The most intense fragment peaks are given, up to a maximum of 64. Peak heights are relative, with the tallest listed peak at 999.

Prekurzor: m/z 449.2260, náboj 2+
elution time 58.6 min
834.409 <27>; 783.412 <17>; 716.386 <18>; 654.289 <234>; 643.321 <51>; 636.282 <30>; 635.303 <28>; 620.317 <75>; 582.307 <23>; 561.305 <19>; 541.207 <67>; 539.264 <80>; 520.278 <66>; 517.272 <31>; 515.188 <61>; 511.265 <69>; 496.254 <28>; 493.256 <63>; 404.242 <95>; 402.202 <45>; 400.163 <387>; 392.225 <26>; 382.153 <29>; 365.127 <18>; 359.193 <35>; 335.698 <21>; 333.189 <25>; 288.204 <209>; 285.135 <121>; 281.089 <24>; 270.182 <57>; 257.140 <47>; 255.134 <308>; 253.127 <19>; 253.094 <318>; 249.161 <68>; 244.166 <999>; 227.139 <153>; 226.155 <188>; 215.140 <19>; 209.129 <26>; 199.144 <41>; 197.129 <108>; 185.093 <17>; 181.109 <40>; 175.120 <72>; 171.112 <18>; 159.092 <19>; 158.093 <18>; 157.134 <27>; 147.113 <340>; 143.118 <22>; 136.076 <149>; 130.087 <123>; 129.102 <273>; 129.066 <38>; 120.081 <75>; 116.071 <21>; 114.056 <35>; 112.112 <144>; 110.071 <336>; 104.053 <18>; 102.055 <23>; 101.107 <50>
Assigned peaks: 101.107 [immonium K]; 110.071 [immonium H]; 112.112 [a1]; 120.081 [immonium F]; 129.102 [y1-H2O]; 130.087 [y1-NH3]; 147.113 [y1]; 226.155 [y2-H2O]; 227.139 [a2]; 244.166 [y2]; 253.094 [internal HD]; 255.134 [b2]; 257.140 [internal FH-CO]; 285.135 [internal FH]; 359.193 [y3]; 400.163 [internal DFH]; 402.202 [b3]; 496.254 [y4]; 511.265 [a4]; 515.188 [internal DFHD]; 539.264 [b4]; 636.282 [b5-H2O]; 643.321 [y5]; 654.289 [b5]
Suggested sequence: (+26)-IDFHDPK 0.90
Calculated monoisotopic mass: 896.4392 Da; Error: -2.0 ppm; Precursor neutral mass: 896.437 Da; Residues whose order the peaks leave open: I1-D2

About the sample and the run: Biological source: Bombyx mori. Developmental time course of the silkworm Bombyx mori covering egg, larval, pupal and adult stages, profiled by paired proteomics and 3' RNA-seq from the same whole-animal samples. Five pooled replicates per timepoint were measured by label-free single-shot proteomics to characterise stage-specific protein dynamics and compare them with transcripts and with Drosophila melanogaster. Conditions of this sample: material: whole animal; time: pupa, day 3 post-pupation; stage: pupa. For digestion, trypsin was used. Spectra were acquired by HCD fragmentation; the instrument was Orbitrap Exploris 480.